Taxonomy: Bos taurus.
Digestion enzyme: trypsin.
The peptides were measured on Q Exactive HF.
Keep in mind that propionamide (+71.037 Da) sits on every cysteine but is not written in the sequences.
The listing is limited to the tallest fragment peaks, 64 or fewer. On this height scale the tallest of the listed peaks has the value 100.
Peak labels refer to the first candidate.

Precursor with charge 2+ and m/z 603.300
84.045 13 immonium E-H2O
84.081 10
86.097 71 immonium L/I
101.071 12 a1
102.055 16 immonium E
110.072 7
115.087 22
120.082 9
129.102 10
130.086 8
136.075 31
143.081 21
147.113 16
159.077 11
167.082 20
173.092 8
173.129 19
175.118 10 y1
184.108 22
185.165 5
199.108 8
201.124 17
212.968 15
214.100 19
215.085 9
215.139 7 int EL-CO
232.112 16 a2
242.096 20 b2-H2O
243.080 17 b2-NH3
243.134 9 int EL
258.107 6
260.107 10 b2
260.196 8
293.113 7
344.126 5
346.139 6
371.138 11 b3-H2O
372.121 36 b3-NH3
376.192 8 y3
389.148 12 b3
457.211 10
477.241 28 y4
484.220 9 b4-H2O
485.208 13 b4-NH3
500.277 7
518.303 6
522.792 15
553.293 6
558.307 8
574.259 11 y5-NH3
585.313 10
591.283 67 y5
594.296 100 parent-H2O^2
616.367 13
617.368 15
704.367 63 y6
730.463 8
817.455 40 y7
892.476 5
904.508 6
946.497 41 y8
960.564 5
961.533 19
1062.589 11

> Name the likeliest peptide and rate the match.
* QMELLNTNSR, confident

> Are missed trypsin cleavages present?
No.

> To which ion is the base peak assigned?
The ion parent-H2O^2 gives the peak at m/z 594.296; it corresponds to the whole peptide after loss of water.

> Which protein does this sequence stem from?
Ethanolamine-phosphate phospho-lyase (ETNPPL, Q5E9S4), residues 73 to 82.